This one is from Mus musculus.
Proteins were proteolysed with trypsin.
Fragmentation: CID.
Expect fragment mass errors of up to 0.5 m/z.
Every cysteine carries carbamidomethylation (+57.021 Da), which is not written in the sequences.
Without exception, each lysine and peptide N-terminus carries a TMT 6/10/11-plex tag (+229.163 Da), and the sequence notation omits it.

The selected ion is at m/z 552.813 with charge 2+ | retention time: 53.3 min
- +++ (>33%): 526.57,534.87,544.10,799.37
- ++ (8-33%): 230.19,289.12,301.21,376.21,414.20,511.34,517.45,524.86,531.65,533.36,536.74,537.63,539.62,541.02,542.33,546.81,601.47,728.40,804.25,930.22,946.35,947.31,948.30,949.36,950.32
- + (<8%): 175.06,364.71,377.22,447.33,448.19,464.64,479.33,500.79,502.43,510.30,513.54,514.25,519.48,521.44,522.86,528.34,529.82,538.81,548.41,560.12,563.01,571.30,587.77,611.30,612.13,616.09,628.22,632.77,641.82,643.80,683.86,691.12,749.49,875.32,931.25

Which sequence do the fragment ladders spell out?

The neutral mass of the precursor (m/z 552.813, 2+) is 1103.611 Da.

Here is the y series, read from the C-terminus and starting from water plus a proton (19.018):
y1 175.06: +156.04 = R
y ion 691.12: +516.06 = a gap, left open
y ion 804.25: +113.13 = L/I
From the end of the y ladder to the whole peptide (MH+): 300.37 = A with the terminal +229.16

We read the b series from the N-terminus, starting from a proton (1.007):
b1 301.21: +300.20 = A with the terminal +229.16
b2 414.20: +112.99 = L/I
b3 542.33: +128.13 = Q
b4 728.40: +186.07 = W
b5 799.37: +70.97 = A
b6 930.22: +130.85 = M
Mass difference, last b ion to MH+ minus H2O: 156.39 = R

The match is the peptide ALQWAMR. Its calculated mass is 1103.611 Da. The masses do not tell L from I, so that choice is not read from the ladders.

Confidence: 0.99
Interpreted peaks: 175.06 is y(1); 691.12 is y(5); 804.25 is y(6); 301.21 is b(1); 414.20 is b(2); 542.33 is b(3); 728.40 is b(4); 799.37 is b(5); 930.22 is b(6); 289.12 is y(2)-NH3; 514.25 is a(3); 544.10 is precursor-H2O^2; 931.25 is b(6) M+1